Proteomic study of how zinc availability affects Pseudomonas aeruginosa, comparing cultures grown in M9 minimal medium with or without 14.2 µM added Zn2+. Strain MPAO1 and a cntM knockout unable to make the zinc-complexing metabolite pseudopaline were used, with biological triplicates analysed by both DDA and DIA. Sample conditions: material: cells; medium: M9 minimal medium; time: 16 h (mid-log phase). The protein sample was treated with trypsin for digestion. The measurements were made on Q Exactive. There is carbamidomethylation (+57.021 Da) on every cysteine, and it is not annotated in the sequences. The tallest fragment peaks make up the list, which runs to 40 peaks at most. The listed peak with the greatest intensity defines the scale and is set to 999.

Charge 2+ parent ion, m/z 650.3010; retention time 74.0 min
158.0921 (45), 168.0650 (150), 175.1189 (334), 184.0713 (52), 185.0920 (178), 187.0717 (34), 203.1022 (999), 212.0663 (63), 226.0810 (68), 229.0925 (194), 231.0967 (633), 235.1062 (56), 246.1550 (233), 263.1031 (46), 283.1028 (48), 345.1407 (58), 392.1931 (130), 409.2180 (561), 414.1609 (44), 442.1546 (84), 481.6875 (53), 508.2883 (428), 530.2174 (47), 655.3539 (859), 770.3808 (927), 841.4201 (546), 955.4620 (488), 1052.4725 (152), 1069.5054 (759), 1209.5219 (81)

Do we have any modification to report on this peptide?
No, nothing to report.

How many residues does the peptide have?
Its length is 11 residues.

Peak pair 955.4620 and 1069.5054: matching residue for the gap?
The spacing of 114.0434 matches asparagine (N), whose residue mass is 114.0429.

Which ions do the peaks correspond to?
203.1022 a2
770.3808 y6
655.3539 y5
1069.5054 y9
231.0967 b2
409.2180 y3
841.4201 y7
955.4620 y8
508.2883 y4
175.1189 y1
246.1550 y2
229.0925 int(NN)
1052.4725 y9-NH3
392.1931 y3-NH3
442.1546 b4-NH3
345.1407 b3
235.1062 int(YA)
530.2174 b5
263.1031 int(DF)
158.0921 y1-NH3
187.0717 int(AD)

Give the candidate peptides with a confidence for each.
TENNADFVYAR
Match probability: 99%

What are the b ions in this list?
b2, b3 and b5.

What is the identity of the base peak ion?
Ion a2 is the peak at m/z 203.1022: the first 2 residues (TE), charge 1+, minus CO.

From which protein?
Periplasmic tail-specific protease (prc, Q9HYY3), residues 593 to 603.

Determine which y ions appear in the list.
y1, y2, y3, y4, y5, y6, y7, y8 and y9.